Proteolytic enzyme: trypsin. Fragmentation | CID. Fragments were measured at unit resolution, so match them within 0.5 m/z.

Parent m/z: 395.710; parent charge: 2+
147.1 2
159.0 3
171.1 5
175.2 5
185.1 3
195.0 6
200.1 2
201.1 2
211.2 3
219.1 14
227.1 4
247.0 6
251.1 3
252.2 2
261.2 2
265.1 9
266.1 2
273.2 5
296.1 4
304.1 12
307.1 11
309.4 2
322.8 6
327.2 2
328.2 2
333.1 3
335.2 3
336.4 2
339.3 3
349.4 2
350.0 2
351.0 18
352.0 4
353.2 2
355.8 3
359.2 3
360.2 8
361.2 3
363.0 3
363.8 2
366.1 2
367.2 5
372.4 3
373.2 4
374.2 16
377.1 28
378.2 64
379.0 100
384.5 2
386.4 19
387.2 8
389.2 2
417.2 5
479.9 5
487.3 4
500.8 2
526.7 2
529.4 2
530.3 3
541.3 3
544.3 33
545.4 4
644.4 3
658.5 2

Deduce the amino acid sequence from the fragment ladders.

The precursor appears at m/z 395.710 with charge 2+; its neutral mass is 789.405 Da.

y series, C-terminal end first, starting from the mass of water plus a proton (19.018):
y1 147.1: +128.1 = K/Q
y2 261.2: +114.1 = N
y3 374.2: +113.0 = L/I
y4 487.3: +113.1 = L/I
y5 544.3: +57.0 = G
MH+ minus the last y ion: 246.1 = a gap, perhaps D + M, or F + V, or M(+15.99) + V

b series, read from the N-terminus, starting from a proton (1.007):
b2 247.0: +246.0 = a gap, perhaps D + M, or F + V, or M(+15.99) + V
b3 304.1: +57.1 = G
b4 417.2: +113.1 = L/I
b5 530.3: +113.1 = L/I
b6 644.4: +114.1 = N
Taking water and the last b ion from MH+ leaves 128.0 = K/Q

These singly charged ions give only part of the sequence: <246.0>GLLN(K/Q). L is written for L/I.

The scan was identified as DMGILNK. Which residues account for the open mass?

The gap of 246.0 is DM, calculated 246.067.
The peptide's calculated mass is 789.405 Da.

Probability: 0.95
Marked peaks: 147.1 -> y1, 261.2 -> y2, 374.2 -> y3, 487.3 -> y4, 544.3 -> y5, 247.0 -> b2, 304.1 -> b3, 417.2 -> b4, 530.3 -> b5, 644.4 -> b6, 219.1 -> a2, 545.4 -> y5 isotope